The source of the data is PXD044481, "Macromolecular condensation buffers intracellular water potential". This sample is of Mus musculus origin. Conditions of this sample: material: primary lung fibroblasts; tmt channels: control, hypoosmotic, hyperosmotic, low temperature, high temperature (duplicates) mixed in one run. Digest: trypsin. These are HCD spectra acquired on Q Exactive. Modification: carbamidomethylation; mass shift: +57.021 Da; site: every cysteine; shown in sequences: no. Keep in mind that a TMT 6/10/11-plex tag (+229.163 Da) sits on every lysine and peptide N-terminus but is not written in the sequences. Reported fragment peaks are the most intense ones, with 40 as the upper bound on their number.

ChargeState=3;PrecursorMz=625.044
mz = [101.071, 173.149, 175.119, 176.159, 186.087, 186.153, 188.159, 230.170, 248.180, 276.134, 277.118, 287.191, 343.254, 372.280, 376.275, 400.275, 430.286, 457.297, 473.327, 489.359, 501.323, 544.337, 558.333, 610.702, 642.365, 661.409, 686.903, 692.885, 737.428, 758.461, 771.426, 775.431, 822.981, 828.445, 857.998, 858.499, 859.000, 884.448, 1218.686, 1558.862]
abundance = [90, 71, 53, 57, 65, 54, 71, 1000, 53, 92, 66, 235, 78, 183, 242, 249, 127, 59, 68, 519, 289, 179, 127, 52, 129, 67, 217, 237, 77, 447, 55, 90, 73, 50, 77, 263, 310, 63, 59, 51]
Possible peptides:
1. GITPCKPGDIK (confidence 99%)
Calculated mass: 1872.1111 Da
Intensity explained: 63%
Bonds covered: 7 of 10
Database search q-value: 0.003
Source protein: Dihydroxyacetone phosphate acyltransferase (Gnpat, P98192)
Taxon: Mus musculus
Precursor neutral mass: 1872.110 Da
Ion assignments: 376.275 is y1, 489.359 is y2, 661.409 is y4, 758.461 is y5, 686.903 is y8++, 737.428 is y9++, 287.191 is b1, 400.275 is b2, 501.323 is b3, 558.333 is b6++, 692.885 is b9++, 372.280 is a2, 473.327 is a3, 884.448 is internal PCKPGD, 230.170 is tag ion